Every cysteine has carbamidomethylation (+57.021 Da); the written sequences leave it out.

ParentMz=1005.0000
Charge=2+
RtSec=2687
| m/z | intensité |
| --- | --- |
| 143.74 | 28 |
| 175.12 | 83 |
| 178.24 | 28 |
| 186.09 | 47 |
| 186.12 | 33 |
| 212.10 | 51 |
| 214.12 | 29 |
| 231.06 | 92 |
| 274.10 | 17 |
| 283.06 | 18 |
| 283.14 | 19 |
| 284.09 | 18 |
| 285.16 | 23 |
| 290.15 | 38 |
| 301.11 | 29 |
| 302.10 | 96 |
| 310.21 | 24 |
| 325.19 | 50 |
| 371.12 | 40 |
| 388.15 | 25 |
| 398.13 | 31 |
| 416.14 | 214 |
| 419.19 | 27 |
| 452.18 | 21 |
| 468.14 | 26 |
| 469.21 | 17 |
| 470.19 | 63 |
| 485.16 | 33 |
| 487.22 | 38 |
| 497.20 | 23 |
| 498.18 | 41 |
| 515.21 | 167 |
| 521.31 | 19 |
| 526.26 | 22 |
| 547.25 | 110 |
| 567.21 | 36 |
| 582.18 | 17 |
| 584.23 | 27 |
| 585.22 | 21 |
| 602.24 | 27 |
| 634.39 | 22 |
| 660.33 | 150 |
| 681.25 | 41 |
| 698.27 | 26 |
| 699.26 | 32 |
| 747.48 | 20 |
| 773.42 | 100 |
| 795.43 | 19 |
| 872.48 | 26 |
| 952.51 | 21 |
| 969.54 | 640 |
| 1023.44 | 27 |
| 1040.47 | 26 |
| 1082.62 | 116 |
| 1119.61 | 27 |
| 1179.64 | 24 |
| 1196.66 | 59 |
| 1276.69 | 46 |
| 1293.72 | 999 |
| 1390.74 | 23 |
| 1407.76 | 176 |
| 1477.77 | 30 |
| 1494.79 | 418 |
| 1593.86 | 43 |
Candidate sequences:
1. DDANVSNPNLPVIIQEDR, almost certain, 99%
Mods: none | Calculated mass: 2007.9861 Da | Mass error: -0.3 ppm | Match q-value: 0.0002 | Order not shown by the fragments: none
Assignments: 175.12 (y1), 186.09 (internal-AN), 186.12 (internal-NV-28), 212.10 (internal-NP), 214.12 (internal-NV), 231.06 (b2), 274.10 (a3), 284.09 (b3-18), 285.16 (internal-ANV), 290.15 (y2), 301.11 (internal-DAN), 302.10 (b3), 310.21 (internal-LPV), 325.19 (internal-PNL), 388.15 (a4), 398.13 (b4-18), 416.14 (b4), 419.19 (y3), 487.22 (a5), 497.20 (b5-18), 498.18 (b5-17), 515.21 (b5), 521.31 (internal-PNLPV), 547.25 (y4), 584.23 (b6-18), 585.22 (b6-17), 602.24 (b6), 634.39 (internal-PNLPVI), 660.33 (y5), 698.27 (b7-18), 699.26 (b7-17), 773.42 (y6), 872.48 (y7), 952.51 (y8-17), 969.54 (y8), 1023.44 (b10-17), 1040.47 (b10), 1082.62 (y9), 1179.64 (y10-17), 1196.66 (y10), 1276.69 (y11-17), 1293.72 (y11), 1390.74 (y12-17), 1407.76 (y12), 1477.77 (y13-17), 1494.79 (y13), 1593.86 (y14)

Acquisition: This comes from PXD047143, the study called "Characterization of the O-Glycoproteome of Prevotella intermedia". Organism(s): Prevotella intermedia ATCC 25611 = DSM 20706. Conditions of this sample: strain: ATCC 25611. Digestion: trypsin. Fragment spectra were generated by HCD and measured on Orbitrap Fusion Lumos.